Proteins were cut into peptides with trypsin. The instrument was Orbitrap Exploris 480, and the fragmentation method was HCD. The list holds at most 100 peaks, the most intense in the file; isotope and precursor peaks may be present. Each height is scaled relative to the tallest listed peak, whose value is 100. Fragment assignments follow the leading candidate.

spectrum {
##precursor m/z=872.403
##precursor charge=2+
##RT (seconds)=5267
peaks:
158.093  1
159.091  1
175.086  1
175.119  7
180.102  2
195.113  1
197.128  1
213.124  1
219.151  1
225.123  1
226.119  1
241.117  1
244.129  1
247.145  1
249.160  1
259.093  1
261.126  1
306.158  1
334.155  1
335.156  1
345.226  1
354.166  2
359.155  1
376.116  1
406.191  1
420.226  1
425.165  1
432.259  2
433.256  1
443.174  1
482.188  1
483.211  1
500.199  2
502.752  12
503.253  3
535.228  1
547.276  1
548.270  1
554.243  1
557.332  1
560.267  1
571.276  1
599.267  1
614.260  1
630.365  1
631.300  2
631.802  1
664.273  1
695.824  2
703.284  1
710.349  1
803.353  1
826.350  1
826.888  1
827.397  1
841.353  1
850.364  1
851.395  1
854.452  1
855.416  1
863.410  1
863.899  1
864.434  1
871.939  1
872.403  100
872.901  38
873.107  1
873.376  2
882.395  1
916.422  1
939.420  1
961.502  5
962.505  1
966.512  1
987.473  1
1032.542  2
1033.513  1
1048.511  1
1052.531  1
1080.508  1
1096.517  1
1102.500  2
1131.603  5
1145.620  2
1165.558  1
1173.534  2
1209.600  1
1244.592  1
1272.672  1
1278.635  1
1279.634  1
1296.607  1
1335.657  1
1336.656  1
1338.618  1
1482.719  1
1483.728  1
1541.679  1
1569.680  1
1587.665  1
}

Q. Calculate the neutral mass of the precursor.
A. In daltons, 1742.791, from (m/z − 1.00728) × 2.

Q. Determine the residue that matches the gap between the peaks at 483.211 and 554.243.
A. The gap equals 71.032 and corresponds to alanine (A), which has a residue mass of 71.037.

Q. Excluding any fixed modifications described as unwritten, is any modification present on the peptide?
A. Yes, it bears cyclisation to pyroglutamate on the N-terminus and carbamidomethylation on C13.

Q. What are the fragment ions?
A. 158.093 -> y1-NH3, 175.119 -> y1, 197.128 -> a2, 225.123 -> b2, 354.166 -> b3, 406.191 -> y3, 483.211 -> b4, 502.752 -> y8++, 503.253 -> y8++ M+1, 535.228 -> y4, 554.243 -> b5, 560.267 -> y9++, 631.300 -> y11++, 631.802 -> y11++ M+1, 664.273 -> y5, 695.824 -> y12++, 803.353 -> y6-NH3, 863.410 -> precursor-H2O++, 863.899 -> precursor-NH3++, 872.403 -> precursor++, 872.901 -> precursor++ M+1, 916.422 -> y7-NH3, 987.473 -> y8-NH3, 1102.500 -> y9-NH3, 1173.534 -> y10-NH3, 1244.592 -> y11-NH3, 1338.618 -> b12, 1569.680 -> b14

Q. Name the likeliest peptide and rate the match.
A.
  (-17.03)-QLEEAADALREEC(+57.02)AR (99%)

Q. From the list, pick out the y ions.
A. y1, y3, y4, y5, y8, y9, y11 and y12.

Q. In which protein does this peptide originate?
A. Kinesin-like protein (100144600, A1E129), residues 666 to 680.

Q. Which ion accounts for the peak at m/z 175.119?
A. It is y1 at m/z 175.119: the last residue (R), charge 1+.